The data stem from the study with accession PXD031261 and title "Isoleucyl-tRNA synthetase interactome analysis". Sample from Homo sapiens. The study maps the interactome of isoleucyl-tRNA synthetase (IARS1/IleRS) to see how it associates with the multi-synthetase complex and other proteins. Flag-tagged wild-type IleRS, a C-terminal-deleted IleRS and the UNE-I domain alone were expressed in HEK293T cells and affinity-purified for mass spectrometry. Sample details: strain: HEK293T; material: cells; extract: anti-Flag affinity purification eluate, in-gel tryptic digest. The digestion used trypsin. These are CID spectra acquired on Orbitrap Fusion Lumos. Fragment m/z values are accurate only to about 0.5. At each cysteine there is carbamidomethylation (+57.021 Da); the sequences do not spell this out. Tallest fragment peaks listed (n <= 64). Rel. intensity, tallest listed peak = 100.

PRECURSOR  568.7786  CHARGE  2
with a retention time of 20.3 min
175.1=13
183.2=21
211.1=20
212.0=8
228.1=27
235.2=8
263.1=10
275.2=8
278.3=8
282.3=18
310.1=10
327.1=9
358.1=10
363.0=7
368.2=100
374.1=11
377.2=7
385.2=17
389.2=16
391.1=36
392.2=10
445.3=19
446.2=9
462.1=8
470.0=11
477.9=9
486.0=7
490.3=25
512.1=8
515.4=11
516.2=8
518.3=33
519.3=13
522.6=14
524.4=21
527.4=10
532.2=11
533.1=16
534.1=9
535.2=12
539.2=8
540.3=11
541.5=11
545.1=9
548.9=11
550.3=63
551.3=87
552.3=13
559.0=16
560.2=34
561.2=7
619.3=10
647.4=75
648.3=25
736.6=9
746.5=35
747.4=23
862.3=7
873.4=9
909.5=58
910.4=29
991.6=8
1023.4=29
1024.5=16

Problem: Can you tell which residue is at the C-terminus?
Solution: Lysine [K].

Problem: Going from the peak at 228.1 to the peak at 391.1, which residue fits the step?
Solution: That is a gap of 163.0, so it matches methionine (M) with dioxidation (residue mass 163.0).

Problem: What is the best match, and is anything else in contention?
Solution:
1. INM(+31.99)VEELEK, 0.90

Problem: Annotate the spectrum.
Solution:
- y5+, 647.4
- y7+, 909.5
- b3+, 391.1
- y6+, 746.5
- precursor-H2O++, 560.2
- y4+, 518.3
- y8+, 1023.4
- y7+ M+1, 910.4
- b2+, 228.1
- y5+ M+1, 648.3
- b4+, 490.3
- b2-NH3+, 211.1
- y8+ M+1, 1024.5
- y3+, 389.2
- y4+ M+1, 519.3
- b3-NH3+, 374.1
- b5+, 619.3
- b3+ M+1, 392.2

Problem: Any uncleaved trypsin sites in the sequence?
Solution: No missed sites.

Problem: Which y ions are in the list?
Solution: y3, y4, y5, y6, y7 and y8.